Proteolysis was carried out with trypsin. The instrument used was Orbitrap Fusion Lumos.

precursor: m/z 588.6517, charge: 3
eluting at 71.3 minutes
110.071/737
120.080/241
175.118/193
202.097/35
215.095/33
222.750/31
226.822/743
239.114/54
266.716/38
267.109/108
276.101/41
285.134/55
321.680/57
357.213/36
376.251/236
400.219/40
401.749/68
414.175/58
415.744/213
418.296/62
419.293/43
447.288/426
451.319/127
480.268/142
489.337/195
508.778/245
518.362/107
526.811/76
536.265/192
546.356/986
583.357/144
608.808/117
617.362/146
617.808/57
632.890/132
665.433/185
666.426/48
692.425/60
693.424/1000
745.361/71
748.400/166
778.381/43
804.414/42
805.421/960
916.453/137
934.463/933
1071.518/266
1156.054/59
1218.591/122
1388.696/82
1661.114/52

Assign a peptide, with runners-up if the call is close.
1) [+304.2071]-AAVFHEGMSIIER	0.99

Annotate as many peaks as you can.
110.07	H immonium
120.08	F immonium
175.12	y1
239.11	internal HE-CO
267.11	internal HE
276.10	internal GMS
285.13	internal FH
376.25	b1
400.22	y3-NH3
414.18	internal FHE
415.74	b5++
419.29	a2
447.29	b2
480.27	b6++
508.78	b7++
518.36	a3
536.27	y9++
546.36	b3
608.81	b9-H2O++
617.36	y5
617.81	b9++
665.43	a4
693.42	b4
748.40	y6
805.42	y7
916.45	y8-H2O
934.46	y8
1071.52	y9
1218.59	y10
1388.70	y12